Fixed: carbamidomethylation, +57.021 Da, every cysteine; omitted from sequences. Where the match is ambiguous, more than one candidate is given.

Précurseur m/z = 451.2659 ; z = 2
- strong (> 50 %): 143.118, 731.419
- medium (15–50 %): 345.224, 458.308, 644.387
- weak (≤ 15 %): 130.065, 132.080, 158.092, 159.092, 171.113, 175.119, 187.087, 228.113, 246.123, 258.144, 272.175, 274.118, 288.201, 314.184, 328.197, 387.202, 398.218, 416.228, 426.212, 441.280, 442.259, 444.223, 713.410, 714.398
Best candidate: GISWLGLR
Confidence in the match: secure
Mass error: -1.0 ppm
Share of listed intensity explained: 97%
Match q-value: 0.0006
Protein: Receptor tyrosine-protein kinase erbB-2 (ERBB2, P04626)
Location: 449-456
Organism: Homo sapiens
Cleavage: one end was not made by the enzyme
Peak identities:
m/z 143.118: a2+
m/z 158.092: y1-NH3+
m/z 159.092: immonium W
m/z 171.113: b2+
m/z 175.119: y1+
m/z 246.123: internal SW-CO
m/z 258.144: b3+
m/z 274.118: internal SW
m/z 288.201: y2+
m/z 314.184: y5-NH3++
m/z 328.197: y3-NH3+
m/z 345.224: y3+
m/z 387.202: internal ISW
m/z 416.228: a4+
m/z 426.212: b4-H2O+
m/z 441.280: y4-NH3+
m/z 442.259: parent-H2O++
m/z 444.223: b4+
m/z 458.308: y4+
m/z 644.387: y5+
m/z 713.410: y6-H2O+
m/z 714.398: y6-NH3+
m/z 731.419: y6+

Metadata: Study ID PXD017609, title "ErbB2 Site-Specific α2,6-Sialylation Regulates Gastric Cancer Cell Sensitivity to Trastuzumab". Origin (species): Homo sapiens. Enzymatic digestion was performed using trypsin. The peptide ions were fragmented by HCD; the mass spectrometer was Orbitrap Fusion.